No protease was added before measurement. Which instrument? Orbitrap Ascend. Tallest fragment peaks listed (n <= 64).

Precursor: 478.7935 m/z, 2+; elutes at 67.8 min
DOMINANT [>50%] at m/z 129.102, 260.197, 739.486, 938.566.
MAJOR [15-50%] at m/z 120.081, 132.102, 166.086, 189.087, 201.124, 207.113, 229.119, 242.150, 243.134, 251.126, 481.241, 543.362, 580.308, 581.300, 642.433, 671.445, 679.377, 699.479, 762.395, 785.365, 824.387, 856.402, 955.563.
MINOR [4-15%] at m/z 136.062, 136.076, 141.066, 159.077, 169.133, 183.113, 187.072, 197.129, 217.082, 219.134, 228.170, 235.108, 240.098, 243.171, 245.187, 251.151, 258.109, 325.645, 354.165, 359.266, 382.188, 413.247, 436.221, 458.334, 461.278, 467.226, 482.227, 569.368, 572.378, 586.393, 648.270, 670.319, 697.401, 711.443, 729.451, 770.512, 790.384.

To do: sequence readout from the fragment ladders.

Converting the precursor at m/z 478.7935 (2+) to neutral mass gives 955.572 Da.

Take water plus a proton (19.018) as the start and read the y series from the C-terminus:
y1 132.102: +113.084 = L/I
y2 260.197: +128.095 = K
y3 359.266: +99.069 = V
y4 458.334: +99.068 = V
y5 586.393: +128.059 = Q
y6 699.479: +113.086 = L/I
Going from the last y ion to the whole peptide (MH+): 257.10 = a gap that could be A + W, or E + Q

The steps fix <257.10>LQVVKL, where a mass stands for residues that they leave open. Read L as L or I.

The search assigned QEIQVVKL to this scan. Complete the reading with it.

QE accounts for the 257.10 gap (calc. 257.101).
The peptide's calculated mass is 955.570 Da.

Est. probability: 99%
Marked peaks: {"132.102": "y1", "240.098": "b2-H2O", "243.171": "y2-NH3", "258.109": "b2", "260.197": "y2", "354.165": "b3-NH3", "359.266": "y3", "413.247": "b7^2", "458.334": "y4", "481.241": "b4-H2O", "482.227": "b4-NH3", "569.368": "y5-NH3", "580.308": "b5-H2O", "586.393": "y5", "679.377": "b6-H2O", "699.479": "y6"}